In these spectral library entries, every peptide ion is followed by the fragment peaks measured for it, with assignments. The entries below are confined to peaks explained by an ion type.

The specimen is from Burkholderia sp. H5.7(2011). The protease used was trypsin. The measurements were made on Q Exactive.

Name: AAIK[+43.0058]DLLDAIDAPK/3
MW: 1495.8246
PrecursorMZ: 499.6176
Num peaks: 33
115.087 12 a2
129.103 18 y1-H2O
130.087 4 y1-NH3
143.081 5 b2
147.113 15 y1
157.134 18 internal AI-CO
159.077 12 internal DA-CO
185.128 11 internal AI
187.072 15 internal DA
201.124 10 internal DL-CO
226.155 14 y2-H2O
229.118 16 internal DL
244.166 100 y2
256.165 11 b3
285.192 4 internal IK[+43.0058]
287.135 8 internal K[+43.0058]D
300.155 17 internal LDA
315.203 32 y3
356.229 9 internal AIK[+43.0058]
371.194 20 internal AIDA
400.220 16 internal IK[+43.0058]D
415.181 4 internal DAID
427.268 5 b4
430.230 46 y4
525.267 21 b5-NH3
542.293 25 b5
543.310 40 y5
614.351 33 y6
627.379 8 a6
638.351 17 b6-NH3
655.377 12 b6
729.380 82 y7
842.461 9 y8
Probability correct: 90%

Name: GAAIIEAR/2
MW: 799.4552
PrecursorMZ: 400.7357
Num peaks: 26
84.045 2 immonium E-H2O
86.097 100 immonium L/I
101.071 25 a2
102.055 4 immonium E
115.087 4 internal AA-CO
129.066 25 b2
143.081 2 internal AA
157.133 34 internal AI-CO
158.092 6 y1-NH3
175.119 21 y1
185.128 8 internal AI
199.180 6 internal II-CO
200.103 34 b3
215.138 8 internal IE-CO
227.174 2 internal II
229.129 4 y2-NH3
243.133 2 internal IE
246.156 26 y2
285.191 7 a4
301.186 2 y5(2+)
313.187 5 b4
375.197 18 y3
391.729 2 p-H2O(2+)
488.282 71 y4
601.364 30 y5
672.405 15 y6
Probability correct: 90%